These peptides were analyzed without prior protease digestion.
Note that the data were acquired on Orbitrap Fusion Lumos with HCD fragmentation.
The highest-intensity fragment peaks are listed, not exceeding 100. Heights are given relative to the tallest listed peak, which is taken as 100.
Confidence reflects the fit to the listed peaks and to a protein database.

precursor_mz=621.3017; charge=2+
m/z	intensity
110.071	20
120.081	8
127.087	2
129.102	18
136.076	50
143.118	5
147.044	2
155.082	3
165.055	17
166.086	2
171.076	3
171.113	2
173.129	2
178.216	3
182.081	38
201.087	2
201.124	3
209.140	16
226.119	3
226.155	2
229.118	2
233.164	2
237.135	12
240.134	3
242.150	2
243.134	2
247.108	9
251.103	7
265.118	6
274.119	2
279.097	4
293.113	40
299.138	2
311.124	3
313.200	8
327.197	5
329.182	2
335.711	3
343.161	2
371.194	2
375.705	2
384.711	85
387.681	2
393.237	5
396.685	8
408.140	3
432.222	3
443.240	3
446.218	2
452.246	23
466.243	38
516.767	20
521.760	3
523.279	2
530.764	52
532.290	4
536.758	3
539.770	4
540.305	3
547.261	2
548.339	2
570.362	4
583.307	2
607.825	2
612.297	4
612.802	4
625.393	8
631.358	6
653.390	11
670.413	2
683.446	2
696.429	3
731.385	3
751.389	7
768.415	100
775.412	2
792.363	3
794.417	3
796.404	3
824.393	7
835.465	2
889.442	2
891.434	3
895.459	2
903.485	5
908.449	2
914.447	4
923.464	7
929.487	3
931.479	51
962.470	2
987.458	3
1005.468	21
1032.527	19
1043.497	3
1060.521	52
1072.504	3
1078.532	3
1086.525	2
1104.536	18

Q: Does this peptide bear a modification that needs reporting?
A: None to report.

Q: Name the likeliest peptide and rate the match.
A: HVRFIDYEY (confidence 99%)

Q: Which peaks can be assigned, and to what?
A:
182.081,y1
311.124,y2
1005.468,y7
1104.536,y8
237.135,b2
393.237,b3
540.305,b4
653.390,b5
327.197,b5^2
768.415,b6
384.711,b6^2
931.479,b7
466.243,b7^2
1060.521,b8
530.764,b8^2
293.113,y2-H2O
987.458,y7-H2O
1086.525,y8-H2O
523.279,b4-NH3
751.389,b6-NH3
375.705,b6-H2O^2
914.447,b7-NH3
1043.497,b8-NH3
521.760,b8-H2O^2
209.140,a2
625.393,a5
903.485,a7
1032.527,a8
612.297,precursor-H2O^2
201.124,int. ID-CO
229.118,int. ID
251.103,int. DY-CO
279.097,int. DY
408.140,int. DYE
532.290,int. RFID
110.071,imm H
120.081,imm F
136.076,imm Y
612.802,precursor-H2O^2 isotope

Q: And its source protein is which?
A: Ethanolamine kinase 2 (ETNK2, Q9NVF9), residues 263 to 271.

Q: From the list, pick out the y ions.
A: y1, y2, y7 and y8.

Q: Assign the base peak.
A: m/z 768.415, ion b6, the first 6 residues (HVRFID), charge 1+.